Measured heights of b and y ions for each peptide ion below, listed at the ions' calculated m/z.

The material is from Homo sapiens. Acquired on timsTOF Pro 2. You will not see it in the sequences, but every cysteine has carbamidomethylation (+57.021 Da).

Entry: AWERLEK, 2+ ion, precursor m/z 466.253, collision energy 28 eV
258.124 26 b2
387.166 25 b3
543.267 49 b4
545.341 9 y4
656.352 20 b5
674.383 100 y5
785.394 54 b6
860.462 70 y6

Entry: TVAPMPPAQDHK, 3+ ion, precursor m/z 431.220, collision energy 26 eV
284.172 71 y2
348.177 80 y6++
369.213 46 b4
396.704 72 y7++
399.199 19 y3
500.254 35 b5
510.750 69 y9++
527.257 100 y4
598.294 48 y5
695.347 76 y6
792.400 95 y7
893.455 22 b9
923.440 32 y8
1020.493 45 y9
1091.530 71 y10

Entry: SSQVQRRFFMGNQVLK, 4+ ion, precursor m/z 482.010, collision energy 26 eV
260.197 58 y2
359.265 34 y3
487.324 58 y4
495.267 70 b8++
568.802 91 b9++
601.367 51 y5
620.337 72 y10++
634.322 81 b10++
658.388 64 y6
662.833 98 b11++
719.854 72 b12++
783.883 100 b13++
789.429 28 y7

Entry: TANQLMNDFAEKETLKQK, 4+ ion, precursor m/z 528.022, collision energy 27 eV
287.135 100 b3
415.194 68 b4
502.293 80 y8++
528.278 58 b5
537.811 88 y9++
611.346 77 y10++
617.398 67 y5
659.318 50 b6
668.859 80 y11++
725.880 98 y12++
773.361 60 b7
791.401 28 y13++
847.943 50 y14++
874.536 45 y7
888.388 32 b8
911.972 92 y15++
1003.578 48 y8

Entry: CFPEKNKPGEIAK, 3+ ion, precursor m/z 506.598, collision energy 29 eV
307.679 32 y6++
308.106 17 b2
331.234 20 y3
452.721 20 b7++
517.298 16 y5
557.317 14 y10++
605.843 80 y11++
614.351 100 y6
679.377 23 y12++
742.446 9 y7
856.489 25 y8
984.584 8 y9
1113.626 27 y10
1210.679 20 y11

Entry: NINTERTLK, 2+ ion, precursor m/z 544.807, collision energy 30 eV
342.177 54 b3
517.346 67 y4
646.388 83 y5
747.436 57 y6
861.479 100 y7
942.500 21 b8

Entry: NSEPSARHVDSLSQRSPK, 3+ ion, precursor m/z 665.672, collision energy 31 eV
202.082 47 b2
331.125 56 b3
451.756 66 y8++
702.389 32 y6
815.473 28 y7
832.945 100 y15++
897.466 59 y16++
902.505 50 y8
1017.532 24 y9

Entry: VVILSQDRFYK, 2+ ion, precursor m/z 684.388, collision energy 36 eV
310.176 70 y2
312.228 100 b3
425.312 32 b4
728.373 35 y5
755.430 62 b7
856.431 68 y6
943.463 95 y7
1056.547 73 y8
1058.599 50 b9
1169.631 45 y9
1221.663 71 b10
1268.700 57 y10

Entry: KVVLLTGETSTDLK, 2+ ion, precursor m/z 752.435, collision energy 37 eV
260.197 62 y2
327.239 34 b3
375.224 41 y3
440.323 98 b4
553.407 88 b5
563.304 71 y5
654.455 47 b6
664.351 40 y6
711.476 52 b7
793.394 20 y7
840.519 33 b8
850.415 89 y8
941.567 25 b9
951.463 100 y9
1064.547 49 y10
1177.631 97 y11
1244.673 31 b12
1276.699 29 y12
1357.757 77 b13
1375.768 31 y13

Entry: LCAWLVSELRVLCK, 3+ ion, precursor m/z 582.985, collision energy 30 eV
274.122 25 b2
307.143 24 y2
345.159 23 b3
394.744 46 y6++
502.781 25 y8++
519.296 26 y4
531.238 18 b4
552.316 50 y9++
608.858 46 y10++
644.323 19 b5
675.397 14 y5
701.897 67 y11++
737.416 100 y12++
788.481 15 y6
817.431 16 y13++
917.524 11 y7
1004.556 23 y8
1103.624 15 y9
1216.708 17 y10
1327.719 21 b11

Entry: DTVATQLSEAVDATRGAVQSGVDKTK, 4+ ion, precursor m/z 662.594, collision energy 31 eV
316.150 50 b3
387.187 100 b4
491.282 10 y4
545.299 71 y11++
590.351 86 y5
647.372 64 y6
734.404 40 y7
766.905 74 y15++
816.439 85 y16++
843.918 45 b17++
851.958 53 y17++
862.463 33 y8
916.479 58 y18++
959.995 25 y19++
1016.537 40 y20++
1080.566 51 y21++